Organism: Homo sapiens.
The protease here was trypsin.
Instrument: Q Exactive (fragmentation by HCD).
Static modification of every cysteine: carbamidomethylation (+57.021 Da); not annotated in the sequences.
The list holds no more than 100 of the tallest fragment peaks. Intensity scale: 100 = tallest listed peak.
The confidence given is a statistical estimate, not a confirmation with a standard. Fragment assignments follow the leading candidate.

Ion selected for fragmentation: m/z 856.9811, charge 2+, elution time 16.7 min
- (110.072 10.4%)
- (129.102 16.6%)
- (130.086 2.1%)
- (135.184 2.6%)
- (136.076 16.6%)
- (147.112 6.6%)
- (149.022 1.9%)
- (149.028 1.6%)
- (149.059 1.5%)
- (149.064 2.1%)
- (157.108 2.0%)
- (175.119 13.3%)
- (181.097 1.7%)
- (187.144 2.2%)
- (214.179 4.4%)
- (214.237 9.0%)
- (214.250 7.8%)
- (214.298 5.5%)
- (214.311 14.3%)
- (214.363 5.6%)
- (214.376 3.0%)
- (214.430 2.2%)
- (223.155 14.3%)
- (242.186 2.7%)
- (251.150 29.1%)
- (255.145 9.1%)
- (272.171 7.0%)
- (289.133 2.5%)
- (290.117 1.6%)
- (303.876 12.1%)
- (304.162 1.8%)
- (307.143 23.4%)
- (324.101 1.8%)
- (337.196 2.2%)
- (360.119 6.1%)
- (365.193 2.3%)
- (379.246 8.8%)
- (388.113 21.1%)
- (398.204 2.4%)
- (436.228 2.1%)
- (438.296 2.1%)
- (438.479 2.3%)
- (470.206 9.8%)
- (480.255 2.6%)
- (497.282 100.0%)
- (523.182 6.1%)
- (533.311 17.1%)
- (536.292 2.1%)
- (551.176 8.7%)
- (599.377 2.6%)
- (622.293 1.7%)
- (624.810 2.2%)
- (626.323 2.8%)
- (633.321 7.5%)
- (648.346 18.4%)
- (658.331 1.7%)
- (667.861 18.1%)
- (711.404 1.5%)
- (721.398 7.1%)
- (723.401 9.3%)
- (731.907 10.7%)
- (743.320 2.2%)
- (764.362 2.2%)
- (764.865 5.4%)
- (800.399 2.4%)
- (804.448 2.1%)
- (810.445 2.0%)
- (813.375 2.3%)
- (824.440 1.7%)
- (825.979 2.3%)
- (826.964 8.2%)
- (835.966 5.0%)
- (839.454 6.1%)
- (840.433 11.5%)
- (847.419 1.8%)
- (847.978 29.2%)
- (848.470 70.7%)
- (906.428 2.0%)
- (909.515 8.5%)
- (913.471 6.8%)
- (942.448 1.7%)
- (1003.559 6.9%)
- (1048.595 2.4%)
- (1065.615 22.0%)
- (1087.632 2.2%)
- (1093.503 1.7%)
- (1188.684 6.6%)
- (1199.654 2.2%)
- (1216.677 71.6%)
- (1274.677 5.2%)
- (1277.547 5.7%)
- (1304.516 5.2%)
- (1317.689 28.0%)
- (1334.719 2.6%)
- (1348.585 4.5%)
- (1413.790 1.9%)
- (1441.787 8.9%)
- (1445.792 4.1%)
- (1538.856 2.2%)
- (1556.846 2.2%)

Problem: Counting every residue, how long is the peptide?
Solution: Residues: 16.

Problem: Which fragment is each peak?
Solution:
* 175.119 = y1 +R
* 272.171 = y2 +P
* 497.282 = y5 +PGA
* 626.323 = y6 +E
* 810.445 = y8 +AI
* 909.515 = y9 +V
* 1065.615 = y10 +R
* 1334.719 = y13 +PGD
* 667.861 = y13++
* 731.907 = y14++ +K
* 251.150 = b2 +HL
* 379.246 = b3 +K
* 648.346 = b6 +PGD
* 804.448 = b7 +R
* 1087.632 = b10 +VAI
* 1216.677 = b11 +E
* 1441.787 = b14 +PGA
* 721.398 = b14++
* 157.108 = y1-H2O
* 255.145 = y2-NH3
* 480.255 = y5-NH3
* 1048.595 = y10-NH3
* 1317.689 = y13-NH3
* 1445.792 = y14-NH3
* 723.401 = y14-NH3++
* 1199.654 = b11-NH3
* 223.155 = a2
* 1188.684 = a11
* 1413.790 = a14
* 847.978 = prec-H2O++
* 848.470 = prec-NH3++
* 242.186 = internal-LK
* 398.204 = internal-KPGD
* 110.072 = imm(H)

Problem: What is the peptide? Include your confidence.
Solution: HLKPGDRVAIEPGAPR (99%)

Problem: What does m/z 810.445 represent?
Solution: That's y8 at m/z 810.445, in other words the last 8 residues (AIEPGAPR), charge 1+.

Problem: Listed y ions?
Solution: y1, y2, y5, y6, y8, y9, y10, y13 and y14.

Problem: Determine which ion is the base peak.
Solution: m/z 497.282 is identified as y5, representing the last 5 residues (PGAPR), charge 1+.

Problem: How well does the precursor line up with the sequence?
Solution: The computed m/z is 856.9814; the error is therefore -0.3 ppm.